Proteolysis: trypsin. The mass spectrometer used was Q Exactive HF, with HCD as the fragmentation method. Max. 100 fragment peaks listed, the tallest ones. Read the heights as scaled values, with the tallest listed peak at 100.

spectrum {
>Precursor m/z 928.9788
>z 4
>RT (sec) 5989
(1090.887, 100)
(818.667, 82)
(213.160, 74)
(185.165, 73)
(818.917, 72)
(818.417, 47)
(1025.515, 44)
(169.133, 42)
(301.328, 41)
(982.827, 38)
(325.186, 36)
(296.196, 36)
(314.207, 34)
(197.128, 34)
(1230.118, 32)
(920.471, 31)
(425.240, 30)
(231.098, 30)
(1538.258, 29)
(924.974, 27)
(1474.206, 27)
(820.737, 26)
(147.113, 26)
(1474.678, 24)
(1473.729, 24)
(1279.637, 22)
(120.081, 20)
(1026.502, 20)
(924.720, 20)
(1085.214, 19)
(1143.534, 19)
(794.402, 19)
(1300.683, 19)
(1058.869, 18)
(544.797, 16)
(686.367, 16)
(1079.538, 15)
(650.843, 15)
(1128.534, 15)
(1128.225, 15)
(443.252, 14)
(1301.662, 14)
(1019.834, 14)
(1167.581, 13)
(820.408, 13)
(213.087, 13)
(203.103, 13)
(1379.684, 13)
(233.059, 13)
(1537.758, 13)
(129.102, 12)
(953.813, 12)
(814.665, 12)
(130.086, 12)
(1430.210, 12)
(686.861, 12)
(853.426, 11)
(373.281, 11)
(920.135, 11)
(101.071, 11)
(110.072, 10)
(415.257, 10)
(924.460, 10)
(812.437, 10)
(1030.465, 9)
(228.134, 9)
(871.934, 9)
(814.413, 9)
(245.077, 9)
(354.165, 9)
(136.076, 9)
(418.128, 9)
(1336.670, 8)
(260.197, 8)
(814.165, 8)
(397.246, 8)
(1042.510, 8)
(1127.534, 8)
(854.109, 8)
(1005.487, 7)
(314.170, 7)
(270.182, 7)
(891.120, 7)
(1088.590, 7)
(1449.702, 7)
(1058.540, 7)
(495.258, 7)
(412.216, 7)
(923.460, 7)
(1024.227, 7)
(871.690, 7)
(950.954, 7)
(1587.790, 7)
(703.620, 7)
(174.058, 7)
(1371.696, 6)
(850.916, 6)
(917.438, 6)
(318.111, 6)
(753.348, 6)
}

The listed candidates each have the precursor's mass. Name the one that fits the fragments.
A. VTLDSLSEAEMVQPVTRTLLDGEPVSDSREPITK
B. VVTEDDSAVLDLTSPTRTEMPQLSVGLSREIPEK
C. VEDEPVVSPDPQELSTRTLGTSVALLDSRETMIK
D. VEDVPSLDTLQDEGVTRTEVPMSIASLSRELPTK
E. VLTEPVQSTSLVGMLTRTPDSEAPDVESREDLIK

Answer E: VLTEPVQSTSLVGMLTRTPDSEAPDVESREDLIK. Series b and y, matched ions: 2 for A, 3 for B, 2 for C, 3 for D and 33 for E.

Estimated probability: 99%
Fragment assignments: 101.071: immonium Q, 129.102: y1-18, 130.086: y1-17, 147.113: y1, 169.133: int PV-28, 185.165: a2, 197.128: int PV, 203.103: int TE-28, 213.087: int PD, 213.160: b2, 228.134: int VQ, 231.098: int TE, 245.077: int ED, 260.197: y2, 270.182: int LVG, 296.196: b3-18, 314.207: b3, 325.186: int PVQ, 373.281: y3, 412.216: int PVQS, 415.257: a4, 425.240: b4-18, 443.252: b4, 495.258: y8(2+), 544.797: y9(2+), 650.843: y11(2+), 686.367: y12(2+), 794.402: y14(2+), 820.408: y22(3+), 820.737: y22(3+) iso1, 853.426: y23(3+), 891.120: y24(3+), 920.135: y25(3+), 920.471: y25(3+) iso1, 924.460: parent-18(4+), 924.720: parent-17(4+), 924.974: parent-17(4+) iso1, 950.954: y17(2+), 953.813: y26(3+), 982.827: y27(3+), 1025.515: y28(3+), 1058.540: y29(3+), 1058.869: y29(3+) iso1, 1079.538: y19(2+), 1088.590: y9, 1090.887: y30(3+), 1167.581: y32(3+), 1230.118: y22(2+), 1279.637: y23(2+), 1300.683: y11, 1371.696: y12, 1379.684: y25(2+), 1430.210: y26(2+), 1473.729: y27(2+), 1537.758: y28(2+), 1538.258: y28(2+) iso1, 1587.790: y14